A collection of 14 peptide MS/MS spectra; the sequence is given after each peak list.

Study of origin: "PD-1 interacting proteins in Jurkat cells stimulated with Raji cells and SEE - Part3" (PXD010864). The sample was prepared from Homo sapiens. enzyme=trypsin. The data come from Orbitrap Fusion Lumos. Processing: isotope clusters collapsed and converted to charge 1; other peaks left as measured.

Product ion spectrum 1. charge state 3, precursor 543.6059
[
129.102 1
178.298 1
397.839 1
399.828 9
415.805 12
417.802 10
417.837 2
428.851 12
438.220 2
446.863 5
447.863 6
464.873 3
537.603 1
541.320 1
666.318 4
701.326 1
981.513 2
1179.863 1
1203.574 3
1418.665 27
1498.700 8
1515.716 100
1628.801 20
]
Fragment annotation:
mz,ion
438.220,y(7)++
1203.574,y(10)+ +AQE
666.318,y(11)++ +Q
1418.665,y(12)+ +S
1515.716,y(13)+ +P
129.102,y(1)-H2O+
701.326,y(12)-NH3++
1498.700,y(13)-NH3+
537.603,precursor-H2O+++
1628.801,precursor+
Proposed peptide: IPSQAQEYGHKENK - 90%
Mods: none
Chemical formula: C70H109N21O24
Observed mass: 1627.796 Da
Stretches of unproven order: A5-E7, Y8-K14

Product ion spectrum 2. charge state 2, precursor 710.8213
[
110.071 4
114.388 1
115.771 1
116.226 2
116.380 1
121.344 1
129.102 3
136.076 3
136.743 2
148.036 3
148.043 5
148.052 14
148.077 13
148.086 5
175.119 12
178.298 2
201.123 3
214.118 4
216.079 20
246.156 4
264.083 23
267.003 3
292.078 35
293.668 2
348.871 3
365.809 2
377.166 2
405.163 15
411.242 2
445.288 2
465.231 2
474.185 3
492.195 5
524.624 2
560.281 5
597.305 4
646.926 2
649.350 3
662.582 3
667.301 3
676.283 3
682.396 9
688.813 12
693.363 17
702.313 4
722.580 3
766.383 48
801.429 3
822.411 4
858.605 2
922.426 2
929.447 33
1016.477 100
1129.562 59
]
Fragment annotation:
mz,ion
175.119,y(1)+ +R
766.383,y(7)+
929.447,y(8)+ +Y
465.231,y(8)++
1016.477,y(9)+ +S
1129.562,y(10)+ +I
292.078,b(2)+ +C(cam)M
405.163,b(3)+ +I
492.195,b(4)+ +S
474.185,b(4)-H2O+
264.083,a(2)+
377.166,a(3)+
702.313,precursor-NH3++
201.123,internal-IS
136.076,Imm-Y
Proposed peptide: C(cam)MISYGGADYKR - 90%
Mods: carbamidomethylation on C1
Chemical formula: C60H93N17O19S2
Observed mass: 1419.628 Da
Stretches of unproven order: C1-M2, G6-K11

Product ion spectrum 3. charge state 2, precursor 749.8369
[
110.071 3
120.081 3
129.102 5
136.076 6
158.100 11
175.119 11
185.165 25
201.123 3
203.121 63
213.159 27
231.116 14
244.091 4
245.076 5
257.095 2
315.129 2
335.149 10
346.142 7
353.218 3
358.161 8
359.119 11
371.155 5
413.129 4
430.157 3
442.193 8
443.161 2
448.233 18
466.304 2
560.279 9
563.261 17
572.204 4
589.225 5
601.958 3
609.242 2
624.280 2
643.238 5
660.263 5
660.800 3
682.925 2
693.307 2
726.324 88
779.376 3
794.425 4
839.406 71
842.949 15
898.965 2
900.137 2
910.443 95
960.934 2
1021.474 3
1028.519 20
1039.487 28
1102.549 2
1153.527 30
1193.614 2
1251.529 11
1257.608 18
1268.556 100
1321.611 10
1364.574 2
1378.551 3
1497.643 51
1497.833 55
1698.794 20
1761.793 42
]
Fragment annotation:
mz,ion
175.119,y(1)+ +R
839.406,y(7)+
910.443,y(8)+ +A
1039.487,y(9)+ +E
589.225,b(6)+
660.263,b(7)+ +A
1021.474,y(9)-H2O+
346.142,internal-M(ox)PT
120.081,Imm-F
Proposed peptide: GM(ox)PTGEAMVAFESR - 90%
Mods: oxidation on M2
Chemical formula: C62H99N17O22S2
Observed mass: 1497.659 Da
Stretches of unproven order: G1-G5, M8-S13

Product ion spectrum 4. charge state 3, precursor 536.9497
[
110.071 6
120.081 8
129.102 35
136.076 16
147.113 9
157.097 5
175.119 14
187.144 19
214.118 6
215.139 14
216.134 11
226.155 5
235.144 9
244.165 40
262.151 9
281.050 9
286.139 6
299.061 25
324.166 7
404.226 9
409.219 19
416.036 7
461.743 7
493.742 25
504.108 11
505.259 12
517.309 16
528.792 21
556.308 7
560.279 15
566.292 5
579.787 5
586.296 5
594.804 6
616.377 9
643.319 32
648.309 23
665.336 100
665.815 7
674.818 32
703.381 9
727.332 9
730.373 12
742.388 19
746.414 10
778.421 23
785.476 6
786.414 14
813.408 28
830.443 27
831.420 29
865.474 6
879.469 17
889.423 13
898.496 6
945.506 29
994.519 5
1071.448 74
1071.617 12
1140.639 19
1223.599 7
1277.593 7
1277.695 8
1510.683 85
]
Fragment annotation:
mz,ion
175.119,y(1)+ +R
262.151,y(2)+ +S
409.219,y(3)+ +F
665.336,y(5)+ +QQ
778.421,y(6)+ +L
879.469,y(7)+ +T
1223.599,y(10)+ +ESQ
216.134,b(2)+ +SK
730.373,b(7)+
831.420,b(8)+ +T
648.309,y(5)-NH3+
324.166,y(5)-H2O++
813.408,b(8)-H2O+
120.081,Imm-F
Proposed peptide: SKLGESQTLQQFSR - 99%
Mods: none
Chemical formula: C68H113N21O24
Observed mass: 1607.827 Da
Stretches of unproven order: S1-K2, L3-G4, E5-Q7

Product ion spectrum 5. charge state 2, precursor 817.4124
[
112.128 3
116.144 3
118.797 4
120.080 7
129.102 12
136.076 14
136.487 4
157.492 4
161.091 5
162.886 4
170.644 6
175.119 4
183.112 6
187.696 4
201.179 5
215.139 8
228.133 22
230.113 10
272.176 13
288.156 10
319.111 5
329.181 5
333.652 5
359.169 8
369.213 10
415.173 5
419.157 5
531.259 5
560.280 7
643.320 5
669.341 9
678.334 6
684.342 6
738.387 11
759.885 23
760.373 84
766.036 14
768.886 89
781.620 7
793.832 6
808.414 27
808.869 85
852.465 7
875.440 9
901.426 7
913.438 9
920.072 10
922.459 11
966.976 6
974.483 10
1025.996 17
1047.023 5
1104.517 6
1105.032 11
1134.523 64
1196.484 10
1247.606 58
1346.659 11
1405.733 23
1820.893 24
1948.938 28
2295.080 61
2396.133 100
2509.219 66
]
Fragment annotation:
mz,ion
175.119,y(1)+ +R
974.483,y(8)+
1134.523,y(9)+ +C(cam)
1247.606,y(10)+ +L
288.156,b(3)+ +SVT
369.213,b(4)-H2O+
808.414,precursor-H2O++
Proposed peptide: SVTVLC(cam)TLDENLNR - 90%
Mods: carbamidomethylation on C6
Chemical formula: C67H116N20O25S
Observed mass: 1632.810 Da
Stretches of unproven order: S1-T3, T7-N13

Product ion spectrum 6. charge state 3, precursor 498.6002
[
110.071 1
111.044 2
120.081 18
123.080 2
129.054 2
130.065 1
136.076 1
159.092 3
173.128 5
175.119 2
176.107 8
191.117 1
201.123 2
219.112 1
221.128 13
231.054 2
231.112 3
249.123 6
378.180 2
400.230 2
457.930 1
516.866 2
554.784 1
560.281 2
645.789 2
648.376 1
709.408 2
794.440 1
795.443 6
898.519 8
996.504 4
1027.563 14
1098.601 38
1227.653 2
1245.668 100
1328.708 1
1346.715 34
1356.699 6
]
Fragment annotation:
mz,ion
175.119,y(1)+ +R
400.230,y(4)+ +PGA
898.519,y(9)+
1027.563,y(10)+ +E
1098.601,y(11)+ +A
1245.668,y(12)+ +F
1346.715,y(13)+ +T
249.123,b(2)+ +FT
709.408,y(7)-NH3+
1227.653,y(12)-H2O+
1328.708,y(13)-H2O+
231.112,b(2)-H2O+
378.180,b(3)-H2O+
221.128,a(2)+
191.117,internal-FA-CO
219.112,internal-FA
120.081,Imm-F
Proposed peptide: FTFAETAGLRPGAR - 99%
Mods: none
Chemical formula: C67H104N20O19
Observed mass: 1492.779 Da
Stretches of unproven order: T6-R10, P11-A13

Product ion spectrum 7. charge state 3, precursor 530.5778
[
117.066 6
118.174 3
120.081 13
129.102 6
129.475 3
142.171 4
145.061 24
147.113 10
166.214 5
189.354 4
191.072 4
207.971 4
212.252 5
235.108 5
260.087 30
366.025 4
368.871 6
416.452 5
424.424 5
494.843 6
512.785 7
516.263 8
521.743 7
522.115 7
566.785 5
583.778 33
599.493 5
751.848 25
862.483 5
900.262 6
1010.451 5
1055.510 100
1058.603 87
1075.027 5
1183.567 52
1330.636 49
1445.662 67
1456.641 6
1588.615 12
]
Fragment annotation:
mz,ion
147.113,y(1)+ +K
1055.510,y(10)+
1183.567,y(11)+ +Q
1330.636,y(12)+ +F
1445.662,y(13)+ +D
751.848,y(14)++ +G
145.061,b(2)+ +SG
260.087,b(3)+ +D
129.102,y(1)-H2O+
583.778,y(11)-NH3++
117.066,a(2)+
120.081,Imm-F
Proposed peptide: SGDFQGADRPGPEEK - 90%
Mods: none
Chemical formula: C66H100N20O26
Observed mass: 1588.712 Da
Stretches of unproven order: G6-E14

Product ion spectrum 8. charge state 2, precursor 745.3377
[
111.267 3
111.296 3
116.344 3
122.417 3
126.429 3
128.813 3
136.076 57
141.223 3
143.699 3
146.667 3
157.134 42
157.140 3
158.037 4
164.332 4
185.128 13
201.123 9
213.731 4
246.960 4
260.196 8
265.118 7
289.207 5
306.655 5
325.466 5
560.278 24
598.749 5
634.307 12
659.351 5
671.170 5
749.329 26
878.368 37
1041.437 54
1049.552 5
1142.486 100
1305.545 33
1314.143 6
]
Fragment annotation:
mz,ion
260.196,y(2)+ +LK
634.307,y(6)+
749.329,y(7)+ +D
878.368,y(8)+ +E
1041.437,y(9)+ +Y
1142.486,y(10)+ +T
1305.545,y(11)+ +Y
185.128,b(2)+ +AL
157.134,a(2)+
265.118,internal-YT
136.076,Imm-Y
Proposed peptide: ALYTYEDGSDDLK - 99%
Mods: none
Chemical formula: C65H96N14O26
Observed mass: 1488.661 Da
Stretches of unproven order: A1-L2, G8-D11, L12-K13

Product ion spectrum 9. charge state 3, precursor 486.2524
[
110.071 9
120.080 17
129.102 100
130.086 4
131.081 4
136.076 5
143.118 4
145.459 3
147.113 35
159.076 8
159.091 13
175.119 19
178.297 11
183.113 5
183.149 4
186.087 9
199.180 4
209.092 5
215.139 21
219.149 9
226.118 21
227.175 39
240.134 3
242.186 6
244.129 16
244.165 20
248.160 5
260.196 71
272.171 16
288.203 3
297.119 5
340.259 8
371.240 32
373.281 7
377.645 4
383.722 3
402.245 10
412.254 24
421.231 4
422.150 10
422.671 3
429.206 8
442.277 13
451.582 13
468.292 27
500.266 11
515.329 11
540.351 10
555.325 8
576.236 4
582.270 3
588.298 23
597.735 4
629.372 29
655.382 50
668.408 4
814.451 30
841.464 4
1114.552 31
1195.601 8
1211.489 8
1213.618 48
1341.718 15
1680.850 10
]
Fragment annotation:
mz,ion
147.113,y(1)+ +K
244.165,y(2)+ +P
412.254,y(4)+ +PA
540.351,y(5)+ +K
655.382,y(6)+ +D
841.464,y(7)+ +W
421.231,y(7)++
500.266,y(9)++ +GT
1114.552,y(10)+ +D
1213.618,y(11)+ +V
1341.718,y(12)+ +K
244.129,b(2)+ +DK
129.102,y(1)-H2O+
130.086,y(1)-NH3+
1195.601,y(11)-H2O+
226.118,b(2)-H2O+
159.091,Imm-W
Proposed peptide: DKVDGTWDKPAPK - 99%
Mods: none
Chemical formula: C65H101N17O21
Observed mass: 1455.735 Da
Stretches of unproven order: G5-T6, P10-A11

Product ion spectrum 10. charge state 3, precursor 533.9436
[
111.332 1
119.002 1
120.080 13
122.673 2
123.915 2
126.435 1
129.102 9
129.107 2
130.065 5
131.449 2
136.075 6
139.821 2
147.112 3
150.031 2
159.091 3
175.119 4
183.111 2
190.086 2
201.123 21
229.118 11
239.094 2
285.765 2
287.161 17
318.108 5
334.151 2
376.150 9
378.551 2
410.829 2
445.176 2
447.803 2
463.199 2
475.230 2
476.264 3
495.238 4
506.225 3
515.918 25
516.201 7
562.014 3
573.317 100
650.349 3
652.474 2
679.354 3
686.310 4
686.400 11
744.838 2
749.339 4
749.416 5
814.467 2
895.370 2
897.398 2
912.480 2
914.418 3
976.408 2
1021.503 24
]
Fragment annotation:
mz,ion
175.119,y(1)+ +R
476.264,y(4)+ +MLG
573.317,y(5)+ +P
287.161,y(5)++
686.400,y(6)+ +L
814.467,y(7)+ +Q
229.118,b(2)+ +DL
914.418,b(8)+
897.398,b(8)-NH3+
201.123,a(2)+
Proposed peptide: DLISNNEQLPMLGR - 90%
Mods: none
Chemical formula: C67H114N20O23S
Observed mass: 1598.809 Da
Stretches of unproven order: D1-L2, I3-E7, M11-G13

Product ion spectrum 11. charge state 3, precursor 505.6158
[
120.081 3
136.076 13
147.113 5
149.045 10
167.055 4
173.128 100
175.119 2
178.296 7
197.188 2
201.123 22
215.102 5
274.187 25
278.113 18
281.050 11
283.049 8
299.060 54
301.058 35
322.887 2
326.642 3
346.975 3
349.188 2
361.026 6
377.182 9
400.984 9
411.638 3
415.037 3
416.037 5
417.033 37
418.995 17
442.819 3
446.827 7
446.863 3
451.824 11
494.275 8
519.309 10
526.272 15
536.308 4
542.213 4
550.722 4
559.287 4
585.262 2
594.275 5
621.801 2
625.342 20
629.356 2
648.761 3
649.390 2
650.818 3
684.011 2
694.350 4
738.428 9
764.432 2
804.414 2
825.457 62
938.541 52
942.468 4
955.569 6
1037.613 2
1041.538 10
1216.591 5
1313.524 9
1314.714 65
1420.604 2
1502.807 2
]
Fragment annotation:
mz,ion
175.119,y(1)+ +R
274.187,y(2)+ +V
526.272,y(4)+ +HD
625.342,y(5)+ +V
738.428,y(6)+ +L
825.457,y(7)+ +S
938.541,y(8)+ +L
1037.613,y(9)+ +V
519.309,y(9)++
629.356,y(11)++ +GY
1314.714,y(12)+ +G
201.123,b(2)+ +SL
559.287,b(6)-H2O+
173.128,a(2)+
215.102,internal-DV
278.113,internal-GGY
377.182,internal-GGYV
136.076,Imm-Y
Proposed peptide: SLGGYVLSLVHDVR - 99%
Mods: none
Chemical formula: C68H111N19O20
Observed mass: 1513.826 Da
Stretches of unproven order: S1-L2, G4-Y5, H11-D12

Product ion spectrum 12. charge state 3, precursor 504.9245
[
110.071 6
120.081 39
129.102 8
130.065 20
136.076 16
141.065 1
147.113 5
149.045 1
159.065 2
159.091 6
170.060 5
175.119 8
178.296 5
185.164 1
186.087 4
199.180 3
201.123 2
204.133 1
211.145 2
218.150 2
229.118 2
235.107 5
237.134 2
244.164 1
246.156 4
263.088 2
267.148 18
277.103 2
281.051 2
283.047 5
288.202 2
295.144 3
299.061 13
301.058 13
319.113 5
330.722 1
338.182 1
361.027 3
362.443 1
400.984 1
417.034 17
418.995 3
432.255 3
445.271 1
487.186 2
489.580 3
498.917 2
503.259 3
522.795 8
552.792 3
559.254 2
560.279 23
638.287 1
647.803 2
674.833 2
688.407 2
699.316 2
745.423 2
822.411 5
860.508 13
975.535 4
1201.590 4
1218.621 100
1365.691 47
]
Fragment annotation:
mz,ion
175.119,y(1)+ +R
338.182,y(2)+ +Y
860.508,y(7)+
975.535,y(8)+ +D
552.792,y(9)++ +E
1218.621,y(10)+ +N
1365.691,y(11)+ +F
295.144,b(2)+ +FF
1201.590,y(10)-NH3+
674.833,y(11)-NH3++
267.148,a(2)+
498.917,precursor-H2O+++
120.081,Imm-F
136.076,Imm-Y
Proposed peptide: FFNEDGVIRPYR - 99%
Mods: none
Chemical formula: C70H101N19O19
Observed mass: 1511.752 Da
Stretches of unproven order: G6-P10

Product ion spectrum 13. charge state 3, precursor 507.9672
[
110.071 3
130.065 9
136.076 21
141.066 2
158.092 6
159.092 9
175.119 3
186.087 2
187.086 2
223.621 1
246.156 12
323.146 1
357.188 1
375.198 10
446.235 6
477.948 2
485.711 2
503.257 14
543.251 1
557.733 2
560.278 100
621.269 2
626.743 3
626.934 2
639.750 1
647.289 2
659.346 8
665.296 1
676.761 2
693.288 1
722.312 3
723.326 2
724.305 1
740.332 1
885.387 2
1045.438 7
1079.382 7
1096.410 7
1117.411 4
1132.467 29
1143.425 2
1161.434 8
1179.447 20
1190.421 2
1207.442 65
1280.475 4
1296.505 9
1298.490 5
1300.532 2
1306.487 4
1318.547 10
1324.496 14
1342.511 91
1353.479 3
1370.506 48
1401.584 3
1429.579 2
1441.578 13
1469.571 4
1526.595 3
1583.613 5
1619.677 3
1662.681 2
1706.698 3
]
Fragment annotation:
mz,ion
175.119,y(1)+ +R
246.156,y(2)+ +A
375.198,y(3)+ +E
446.235,y(4)+ +A
223.621,y(4)++
158.092,y(1)-NH3+
357.188,y(3)-H2O+
Proposed peptide: (pyro)-QNRLLGVLKAAEAR - 90%
Mods: cyclisation to pyroglutamate on the N-terminus
Chemical formula: C66H116N22O19
Observed mass: 1520.880 Da
Stretches of unproven order: Q1-A10

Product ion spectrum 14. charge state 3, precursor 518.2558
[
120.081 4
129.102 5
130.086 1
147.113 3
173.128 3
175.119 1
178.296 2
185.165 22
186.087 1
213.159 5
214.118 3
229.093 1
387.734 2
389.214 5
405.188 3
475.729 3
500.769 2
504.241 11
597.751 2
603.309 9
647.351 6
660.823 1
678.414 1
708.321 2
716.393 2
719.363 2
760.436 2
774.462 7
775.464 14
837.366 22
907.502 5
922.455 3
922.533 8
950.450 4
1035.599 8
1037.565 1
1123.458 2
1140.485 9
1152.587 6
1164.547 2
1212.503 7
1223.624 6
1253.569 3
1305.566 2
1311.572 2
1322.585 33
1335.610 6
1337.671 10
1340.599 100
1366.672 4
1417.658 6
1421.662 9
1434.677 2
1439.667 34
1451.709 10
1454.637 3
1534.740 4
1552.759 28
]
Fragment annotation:
mz,ion
175.119,y(1)+ +R
389.214,y(3)+ +DV
504.241,y(4)+ +D
603.309,y(5)+ +V
950.450,b(8)+
475.729,b(8)++
1164.547,b(10)+ +VD
922.455,a(8)+
1552.759,precursor+
120.081,Imm-F
Proposed peptide: SSQRC(cam)LAFVDDVR - 90%
Mods: carbamidomethylation on C5
Chemical formula: C64H105N21O22S
Observed mass: 1551.746 Da
Stretches of unproven order: S1-F8, D11-V12